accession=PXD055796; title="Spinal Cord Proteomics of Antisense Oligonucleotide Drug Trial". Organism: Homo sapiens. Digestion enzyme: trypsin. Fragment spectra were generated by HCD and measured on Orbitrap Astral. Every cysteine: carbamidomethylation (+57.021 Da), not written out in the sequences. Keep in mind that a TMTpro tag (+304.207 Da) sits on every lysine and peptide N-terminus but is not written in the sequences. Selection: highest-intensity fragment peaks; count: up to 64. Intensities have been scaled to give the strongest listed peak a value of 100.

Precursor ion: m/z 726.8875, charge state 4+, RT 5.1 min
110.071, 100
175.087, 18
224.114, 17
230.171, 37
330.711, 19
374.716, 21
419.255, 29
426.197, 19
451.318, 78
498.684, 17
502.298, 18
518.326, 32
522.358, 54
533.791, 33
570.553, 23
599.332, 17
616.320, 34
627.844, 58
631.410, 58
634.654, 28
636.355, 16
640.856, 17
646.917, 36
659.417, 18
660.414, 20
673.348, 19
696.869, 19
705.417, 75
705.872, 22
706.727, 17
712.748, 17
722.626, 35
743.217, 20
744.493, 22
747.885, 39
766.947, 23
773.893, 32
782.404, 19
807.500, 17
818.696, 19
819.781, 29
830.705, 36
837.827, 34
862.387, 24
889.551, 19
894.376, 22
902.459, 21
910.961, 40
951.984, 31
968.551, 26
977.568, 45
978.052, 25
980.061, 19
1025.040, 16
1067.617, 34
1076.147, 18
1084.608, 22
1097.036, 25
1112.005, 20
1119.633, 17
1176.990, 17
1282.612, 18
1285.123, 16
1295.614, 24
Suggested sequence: NVIIW[Oxidation]GNHSSTQYPDVNHAK
Confidence in the match: likely, 65%
Competing matches: NVIIWGNH[Oxidation]SSTQYPDVNHAK [long shot, 5%]; something else [long shot, 30%]
Measured neutral mass: 2903.521 Da
Marked peaks for the first candidate:
110.07 → Imm-H
451.32 → y1
627.84 → b8++
631.41 → b3
522.36 → y2
910.96 → b13++
722.63 → p-NH3++++
773.89 → y11-NH3++
518.33 → b2
419.26 → b1
634.65 → y14+++
705.87 → b10-H2O++
1084.61 → y7
744.49 → b4
902.46 → b13-NH3++
426.20 → PDVN internal
782.40 → y11++
659.42 → y3